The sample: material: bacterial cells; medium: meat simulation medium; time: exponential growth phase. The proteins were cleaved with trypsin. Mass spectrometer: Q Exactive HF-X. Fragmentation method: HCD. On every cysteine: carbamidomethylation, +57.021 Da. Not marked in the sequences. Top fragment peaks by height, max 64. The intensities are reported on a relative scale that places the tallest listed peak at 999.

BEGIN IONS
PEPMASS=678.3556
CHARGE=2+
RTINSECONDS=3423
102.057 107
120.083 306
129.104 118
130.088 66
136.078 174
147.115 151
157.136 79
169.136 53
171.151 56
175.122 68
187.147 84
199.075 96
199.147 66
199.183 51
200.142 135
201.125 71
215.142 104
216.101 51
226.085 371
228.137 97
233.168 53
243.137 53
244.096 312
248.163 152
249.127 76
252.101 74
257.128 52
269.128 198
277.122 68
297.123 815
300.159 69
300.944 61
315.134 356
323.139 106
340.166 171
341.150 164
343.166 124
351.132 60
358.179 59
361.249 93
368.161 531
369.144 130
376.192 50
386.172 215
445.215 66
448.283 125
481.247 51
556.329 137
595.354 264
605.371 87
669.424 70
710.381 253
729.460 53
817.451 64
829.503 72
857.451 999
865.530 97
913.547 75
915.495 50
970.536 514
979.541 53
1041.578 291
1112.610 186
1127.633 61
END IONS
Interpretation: ENAAIFDFSLTK
Posterior probability: 0.99
Competing matches: none
Chemical formula: C62H94N14O20
Monoisotopic mass: 1354.6769 Da
Intensity explained: 69%
Cleavages seen: 10 of 11
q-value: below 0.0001
Stretches of unproven order: E1-N2
Identified fragments: 102.06 = a1 | 120.08 = immonium F | 129.10 = y1-H2O | 130.09 = y1-NH3 | 147.12 = y1 | 187.15 = int(LT-CO) | 201.13 = int(SL) | 215.14 = int(LT) | 216.10 = a2 | 226.09 = b2-H2O | 244.10 = b2 | 248.16 = y2 | 257.13 = int(NAA) | 297.12 = b3-H2O | 315.13 = b3 | 358.18 = a4 | 361.25 = y3 | 368.16 = b4-H2O | 369.14 = b4-NH3 | 376.19 = int(IFD) | 386.17 = b4 | 448.28 = y4 | 481.25 = b5-H2O | 595.35 = y5 | 710.38 = y6 | 857.45 = y7 | 970.54 = y8 | 1041.58 = y9 | 1112.61 = y10